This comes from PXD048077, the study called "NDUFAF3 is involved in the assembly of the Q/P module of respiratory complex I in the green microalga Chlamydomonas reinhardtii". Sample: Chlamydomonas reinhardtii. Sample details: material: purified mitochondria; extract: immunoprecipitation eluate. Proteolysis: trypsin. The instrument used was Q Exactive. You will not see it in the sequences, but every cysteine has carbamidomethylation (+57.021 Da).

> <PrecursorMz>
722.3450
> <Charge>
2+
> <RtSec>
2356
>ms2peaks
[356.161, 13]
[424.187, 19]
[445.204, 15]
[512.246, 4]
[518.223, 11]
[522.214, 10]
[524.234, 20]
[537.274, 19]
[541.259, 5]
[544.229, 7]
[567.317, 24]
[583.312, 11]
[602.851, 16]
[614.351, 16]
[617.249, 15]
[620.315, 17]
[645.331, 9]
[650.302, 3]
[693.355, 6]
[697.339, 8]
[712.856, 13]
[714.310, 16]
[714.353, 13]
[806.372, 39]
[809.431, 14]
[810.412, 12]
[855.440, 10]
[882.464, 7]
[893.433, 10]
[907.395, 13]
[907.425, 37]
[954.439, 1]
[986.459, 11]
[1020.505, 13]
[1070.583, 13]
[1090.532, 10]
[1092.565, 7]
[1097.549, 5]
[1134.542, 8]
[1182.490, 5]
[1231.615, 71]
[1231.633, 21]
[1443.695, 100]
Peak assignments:
* 424.19 = b4
* 445.20 = y8-H2O++
* 537.27 = b5
* 541.26 = PNITD internal
* 620.32 = y5
* 806.37 = y7
* 907.43 = y8
* 1020.51 = y9
* 1134.54 = y10
* 1231.62 = y11
Candidates, best first: {"PDPNITDAVTNMR": "99%"}
Molecular formula: C59H98N18O22S | Monoisotopic mass: 1442.6824 Da | Mass error: -4.8 ppm | Matched intensity: 35% | Bonds covered: 6 of 12 | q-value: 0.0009 | Taxon: Chlamydomonas reinhardtii | Observed mass: 1442.675 Da